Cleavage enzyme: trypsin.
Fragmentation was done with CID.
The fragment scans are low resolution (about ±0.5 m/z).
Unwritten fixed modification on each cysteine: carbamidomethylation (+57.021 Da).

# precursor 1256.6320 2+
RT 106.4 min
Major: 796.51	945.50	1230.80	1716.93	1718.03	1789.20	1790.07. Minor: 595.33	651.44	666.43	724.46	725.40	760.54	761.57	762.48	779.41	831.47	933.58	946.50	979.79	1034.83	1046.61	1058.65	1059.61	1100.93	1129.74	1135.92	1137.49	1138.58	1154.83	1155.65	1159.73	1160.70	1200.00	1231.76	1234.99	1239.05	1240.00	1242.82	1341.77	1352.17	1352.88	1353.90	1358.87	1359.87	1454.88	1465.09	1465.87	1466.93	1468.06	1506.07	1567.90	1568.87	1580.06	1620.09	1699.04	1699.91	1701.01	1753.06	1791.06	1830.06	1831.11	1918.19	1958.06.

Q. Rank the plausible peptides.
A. NQALQQLPNFQTALNAANNEANK
Match confidence: near certain, 99%

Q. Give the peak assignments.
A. y16 (1716.93), y16 13C (1718.03), y12 (1230.80), y9 (945.50), b7 (796.51), y17 (1830.06), y7 (760.54), y10 (1058.65), y16-NH3 (1699.91), y16-NH3 13C (1701.01), y17 13C (1831.11), b7-NH3 (779.41), y8 (831.47), b10 (1154.83), y12 13C (1231.76), b6-NH3 (666.43), y13 (1358.87), b10 13C (1155.65), y9 13C (946.50), y11 (1129.74), y15 (1620.09), y13-NH3 (1341.77), y21++ (1135.92), b14 (1567.90), y13 13C (1359.87), y16-H2O (1699.04), y10 13C (1059.61), y22++ (1200.00), b13 (1454.88), y18 (1958.06), b14 13C (1568.87), y7 13C (761.57), b16 (1753.06)